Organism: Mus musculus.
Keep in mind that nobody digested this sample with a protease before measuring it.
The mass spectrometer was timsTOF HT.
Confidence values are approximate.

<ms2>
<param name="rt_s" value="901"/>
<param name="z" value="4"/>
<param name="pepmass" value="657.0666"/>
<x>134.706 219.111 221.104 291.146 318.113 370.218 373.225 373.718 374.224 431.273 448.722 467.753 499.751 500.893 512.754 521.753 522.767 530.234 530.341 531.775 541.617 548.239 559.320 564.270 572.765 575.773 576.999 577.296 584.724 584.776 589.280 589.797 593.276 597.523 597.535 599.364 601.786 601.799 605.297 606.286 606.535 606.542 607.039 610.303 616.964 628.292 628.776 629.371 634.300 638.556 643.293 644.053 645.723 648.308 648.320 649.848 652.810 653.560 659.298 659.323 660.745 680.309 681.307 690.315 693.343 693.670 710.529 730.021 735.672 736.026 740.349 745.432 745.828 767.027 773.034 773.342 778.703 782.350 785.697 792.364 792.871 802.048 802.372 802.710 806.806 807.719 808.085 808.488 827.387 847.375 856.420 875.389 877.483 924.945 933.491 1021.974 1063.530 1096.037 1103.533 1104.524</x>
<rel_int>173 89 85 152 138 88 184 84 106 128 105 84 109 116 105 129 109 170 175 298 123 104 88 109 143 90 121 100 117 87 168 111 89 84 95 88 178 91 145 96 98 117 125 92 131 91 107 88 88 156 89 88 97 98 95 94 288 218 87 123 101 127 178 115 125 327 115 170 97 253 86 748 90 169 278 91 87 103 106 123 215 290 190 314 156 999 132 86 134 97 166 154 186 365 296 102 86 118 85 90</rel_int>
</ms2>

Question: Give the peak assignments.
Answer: 431.273 -> y3 +RKQ; 530.341 -> y4 +V; 745.432 -> y6 +SQ; 373.225 -> y6^2; 933.491 -> y8 +GM; 531.775 -> y9^2 +E; 589.280 -> y10^2 +D; 690.315 -> y12^2 +AM; 792.364 -> y14^2 +GF; 856.420 -> y15^2 +K; 924.945 -> y16^2 +H; 616.964 -> y16^3; 693.343 -> y18^3 +TQ; 1103.533 -> y19^2 +Q; 736.026 -> y19^3; 778.703 -> y20^3 +Q; 807.719 -> y21^3 +S; 548.239 -> b5; 521.753 -> b9^2; 659.323 -> b12^2 +GFA; 782.350 -> b14^2 +MD; 875.389 -> b16^2 +EG; 522.767 -> y9-H2O^2; 681.307 -> y12-H2O^2; 530.234 -> b5-H2O; 512.754 -> b9-H2O^2; 773.342 -> b14-H2O^2; 652.810 -> prec-NH3^4; 219.111 -> int FA; 318.113 -> int AMD; 792.871 -> y14^2 M+1

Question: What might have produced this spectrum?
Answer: GFSQQTQHKGFAMDEGMSQVRKQ (secure)